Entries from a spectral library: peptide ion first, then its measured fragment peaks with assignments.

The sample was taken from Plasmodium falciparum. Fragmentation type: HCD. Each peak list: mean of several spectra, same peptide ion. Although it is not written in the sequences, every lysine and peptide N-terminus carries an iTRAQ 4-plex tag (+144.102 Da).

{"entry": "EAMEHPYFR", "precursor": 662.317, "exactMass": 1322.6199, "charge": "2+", "mass": [110.072, 129.102, 136.076, 143.103, 143.109, 145.108, 158.092, 163.119, 175.119, 202.131, 228.182, 230.199, 232.141, 233.129, 235.119, 246.157, 258.194, 259.153, 261.124, 262.155, 267.109, 273.169, 274.152, 291.216, 305.162, 317.195, 322.187, 345.190, 371.670, 372.237, 378.248, 380.172, 402.248, 408.193, 416.264, 448.235, 468.226, 469.189, 476.231, 485.252, 485.322, 487.730, 522.271, 564.301, 565.277, 577.277, 582.305, 598.230, 605.273, 619.329, 644.377, 653.311, 684.328, 714.338, 719.364, 742.332, 838.419, 848.407, 979.446, 1050.484, 1161.515, 1162.508, 1178.635, 1179.525], "relInt": [434, 210, 182, 87, 101, 593, 107, 79, 531, 76, 75, 96, 99, 168, 94, 323, 190, 98, 173, 81, 97, 79, 416, 623, 155, 99, 109, 374, 172, 243, 93, 81, 102, 77, 137, 158, 82, 84, 338, 86, 135, 144, 82, 86, 279, 134, 1000, 96, 850, 170, 92, 168, 81, 187, 811, 277, 214, 277, 220, 584, 91, 100, 80, 661], "annotation": ["imm(H)", "", "imm(Y)", "", "", "tag ion", "y1-NH3+", "", "y1+", "", "", "", "", "internal PY-CO", "internal HP", "a1+", "", "", "internal PY", "", "internal EH", "", "b1+", "", "y2-NH3+", "a2+", "y2+", "b2+", "b5++", "", "", "", "", "internal PYF", "", "a3+", "y3-NH3+", "internal AMEH", "b3+", "y3+", "", "", "", "y4-H2O+", "y4-NH3+", "a4+", "y4+", "", "b4+", "", "", "precursor-H2O++", "", "a5+", "y5+", "b5+", "", "y6+", "y7+", "y8+", "", "", "", ""]}
ID confidence: 0.99